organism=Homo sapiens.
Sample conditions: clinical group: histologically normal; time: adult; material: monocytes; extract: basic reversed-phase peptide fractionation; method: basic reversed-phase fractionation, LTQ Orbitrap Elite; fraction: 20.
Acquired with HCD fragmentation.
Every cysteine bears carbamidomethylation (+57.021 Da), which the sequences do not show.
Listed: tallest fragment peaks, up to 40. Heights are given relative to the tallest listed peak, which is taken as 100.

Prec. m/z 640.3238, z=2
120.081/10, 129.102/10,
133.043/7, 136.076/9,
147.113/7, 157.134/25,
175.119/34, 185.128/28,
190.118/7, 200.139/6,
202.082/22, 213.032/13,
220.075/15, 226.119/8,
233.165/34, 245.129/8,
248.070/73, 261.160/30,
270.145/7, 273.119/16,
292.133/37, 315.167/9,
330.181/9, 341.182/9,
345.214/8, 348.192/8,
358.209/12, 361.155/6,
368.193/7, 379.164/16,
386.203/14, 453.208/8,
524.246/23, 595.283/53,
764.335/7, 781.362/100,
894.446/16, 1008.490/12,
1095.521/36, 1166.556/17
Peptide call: IASNIWAAYDR
Confidence in the match: firm, 99%
Calculated monoisotopic mass: 1278.6357 Da | Error: -2.1 ppm | Intensity explained: 58% | Protein's organism: Homo sapiens
Peak labels: 136.076 Y immonium, 157.134 a2, 175.119 y1, 185.128 b2, 202.082 int(SN), 273.119 y2-NH3, 315.167 int(SNI), 358.209 a4, 368.193 b4-H2O, 386.203 b4, 453.208 y3, 524.246 y4, 595.283 y5, 764.335 y6-NH3, 781.362 y6, 894.446 y7, 1008.490 y8, 1095.521 y9, 1166.556 y10